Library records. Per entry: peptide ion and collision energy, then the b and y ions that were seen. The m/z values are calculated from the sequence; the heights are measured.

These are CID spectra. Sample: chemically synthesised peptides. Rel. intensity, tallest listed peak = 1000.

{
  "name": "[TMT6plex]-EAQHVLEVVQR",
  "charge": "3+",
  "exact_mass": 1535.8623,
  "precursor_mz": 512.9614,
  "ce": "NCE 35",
  "data": [[175.119,20,"y1"],[303.178,30,"y2"],[348.187,1000,"b4 2+"],[359.213,10,"b1"],[397.722,850,"b5 2+"],[402.246,80,"y3"],[421.758,20,"y7 2+"],[430.250,20,"b2"],[454.264,230,"b6 2+"],[490.288,100,"y8 2+"],[501.314,150,"y4"],[518.785,80,"b7 2+"],[554.317,10,"y9 2+"],[558.308,350,"b3"],[568.319,100,"b8 2+"],[617.853,30,"b9 2+"],[630.357,280,"y5"],[681.883,50,"b10 2+"],[695.367,170,"b4"],[743.441,820,"y6"],[794.436,10,"b5"],[842.509,150,"y7"]]
}

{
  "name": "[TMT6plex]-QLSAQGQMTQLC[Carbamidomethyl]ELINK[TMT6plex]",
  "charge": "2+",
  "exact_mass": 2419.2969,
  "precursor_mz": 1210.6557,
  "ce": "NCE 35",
  "data": [[358.229,141,"b1"],[376.276,293,"y1"],[471.313,283,"b2"],[490.319,455,"y2"],[558.345,303,"b3"],[603.403,263,"y3"],[629.382,252,"b4"],[674.379,1000,"y9 2+"],[716.487,404,"y4"],[757.441,495,"b5"],[803.928,40,"y11 2+"],[814.462,172,"b6"],[832.439,51,"y12 2+"],[845.529,162,"y5"],[931.987,20,"y14 2+"],[942.521,475,"b7"],[975.503,10,"y15 2+"],[1005.560,475,"y6"],[1032.045,61,"y16 2+"],[1073.561,677,"b8"],[1118.644,414,"y7"],[1174.609,303,"b9"],[1246.703,131,"y8"],[1302.667,283,"b10"],[1347.750,717,"y9"],[1415.751,212,"b11"],[1478.791,252,"y10"],[1575.782,283,"b12"],[1606.849,101,"y11"],[1663.871,364,"y12"],[1704.825,182,"b13"],[1791.929,131,"y13"],[1817.909,162,"b14"],[1862.967,111,"y14"],[1930.993,222,"b15"],[1949.999,151,"y15"]]
}

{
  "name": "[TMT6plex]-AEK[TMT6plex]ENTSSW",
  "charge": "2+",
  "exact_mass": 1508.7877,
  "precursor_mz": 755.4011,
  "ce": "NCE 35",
  "data": [[292.129,38,"y2"],[301.207,101,"b1"],[430.250,215,"b2"],[458.779,380,"b4 2+"],[480.209,25,"y4"],[515.800,544,"b5 2+"],[566.324,633,"b6 2+"],[609.840,1000,"b7 2+"],[653.356,886,"b8 2+"],[723.294,392,"y6"],[787.508,63,"b3"],[916.550,114,"b4"],[1030.593,101,"b5"],[1080.552,253,"y7"],[1131.641,38,"b6"],[1209.595,139,"y8"],[1218.673,38,"b7"],[1305.705,38,"b8"]]
}

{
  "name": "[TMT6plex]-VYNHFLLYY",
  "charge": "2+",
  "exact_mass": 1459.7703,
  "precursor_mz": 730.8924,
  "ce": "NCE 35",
  "data": [[345.145,40,"y2"],[372.206,140,"b4 2+"],[445.740,350,"b5 2+"],[458.229,10,"y3"],[502.282,790,"b6 2+"],[558.824,1000,"b7 2+"],[606.345,50,"b3"],[640.355,240,"b8 2+"],[743.404,80,"b4"],[890.472,70,"b5"],[1003.556,90,"b6"],[1116.640,50,"b7"]]
}

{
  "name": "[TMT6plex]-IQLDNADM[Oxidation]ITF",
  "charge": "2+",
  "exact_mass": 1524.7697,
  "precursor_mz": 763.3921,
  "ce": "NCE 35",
  "data": [[267.134,357,"y2"],[343.254,143,"b1"],[380.218,71,"y3"],[471.313,143,"b2"],[527.253,71,"y4"],[584.397,286,"b3"],[642.280,143,"y5"],[699.424,571,"b4"],[713.317,429,"y6"],[813.467,214,"b5"],[827.360,71,"y7"],[884.504,357,"b6"],[942.387,71,"y8"],[999.531,286,"b7"],[1146.566,571,"b8"],[1183.530,71,"y10"],[1259.650,1000,"b9"]]
}

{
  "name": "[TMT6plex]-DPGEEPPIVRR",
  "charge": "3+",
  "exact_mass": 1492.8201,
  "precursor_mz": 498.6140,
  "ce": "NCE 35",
  "data": [[175.119,30,"y1"],[320.716,100,"y5 2+"],[345.197,280,"b1"],[369.243,1000,"y6 2+"],[430.288,10,"y3"],[433.764,80,"y7 2+"],[543.373,10,"y4"],[575.322,730,"y10 2+"],[628.314,100,"b4"],[640.425,50,"y5"],[660.361,50,"b10 2+"],[737.478,20,"y6"],[757.357,370,"b5"]]
}

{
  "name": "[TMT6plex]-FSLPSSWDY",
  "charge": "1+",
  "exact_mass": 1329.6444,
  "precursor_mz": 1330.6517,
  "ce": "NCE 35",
  "data": [[377.239,20,"b1"],[464.271,130,"b2"],[577.355,330,"b3"],[674.407,20,"b4"],[754.304,140,"y6"],[761.440,70,"b5"],[848.472,120,"b6"],[867.388,40,"y7"],[954.420,10,"y8"],[1034.551,120,"b7"],[1149.578,1000,"b8"]]
}

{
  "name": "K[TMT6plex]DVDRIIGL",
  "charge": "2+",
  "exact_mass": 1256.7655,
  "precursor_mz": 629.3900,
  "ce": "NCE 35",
  "data": [[189.123,80,"y2"],[302.207,20,"y3"],[344.197,10,"b4 2+"],[415.292,280,"y4"],[422.248,340,"b5 2+"],[450.761,20,"y8 2+"],[473.292,830,"b2"],[478.790,120,"b6 2+"],[535.332,490,"b7 2+"],[563.843,460,"b8 2+"],[571.393,540,"y5"],[572.361,1000,"b3"],[686.420,50,"y6"],[687.387,540,"b4"],[785.488,770,"y7"],[843.489,30,"b5"],[900.515,10,"y8"],[956.573,590,"b6"],[1069.657,900,"b7"]]
}

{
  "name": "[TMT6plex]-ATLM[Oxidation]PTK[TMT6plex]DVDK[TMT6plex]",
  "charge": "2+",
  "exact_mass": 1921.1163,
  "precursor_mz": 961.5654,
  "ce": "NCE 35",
  "data": [[301.207,50,"b1"],[376.276,1000,"y1"],[402.255,120,"b2"],[491.303,70,"y2"],[515.339,260,"b3"],[531.832,30,"y5 2+"],[582.355,10,"y6 2+"],[590.371,600,"y3"],[609.370,20,"b7 2+"],[630.882,160,"y7 2+"],[662.374,260,"b4"],[666.883,130,"b8 2+"],[704.400,100,"y8 2+"],[705.398,130,"y4"],[716.418,40,"b9 2+"],[760.942,70,"y9 2+"],[773.931,560,"b10 2+"],[811.465,190,"y10 2+"],[860.475,20,"b6"],[1062.656,40,"y5"],[1163.704,10,"y6"],[1217.733,40,"b7"],[1260.756,640,"y7"],[1332.760,380,"b8"],[1407.792,110,"y8"],[1431.828,40,"b9"],[1520.876,30,"y9"],[1546.855,750,"b10"],[1621.923,50,"y10"]]
}

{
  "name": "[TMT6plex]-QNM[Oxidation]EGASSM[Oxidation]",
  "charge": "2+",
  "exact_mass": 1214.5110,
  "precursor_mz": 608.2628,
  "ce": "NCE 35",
  "data": [[253.085,242,"y2"],[340.117,330,"y3"],[358.229,33,"b1"],[411.154,44,"y4"],[468.176,110,"y5"],[472.272,22,"b2"],[597.218,88,"y6"],[619.307,88,"b3"],[744.254,22,"y7"],[748.350,121,"b4"],[805.371,99,"b5"],[858.297,33,"y8"],[876.408,1000,"b6"],[963.440,615,"b7"],[1050.472,505,"b8"]]
}

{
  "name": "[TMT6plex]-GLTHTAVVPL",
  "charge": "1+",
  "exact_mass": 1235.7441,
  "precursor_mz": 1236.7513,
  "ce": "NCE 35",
  "data": [[638.382,30,"b4"],[739.430,50,"b5"],[810.467,100,"b6"],[909.536,350,"b7"],[1008.604,1000,"b8"],[1105.657,30,"b9"]]
}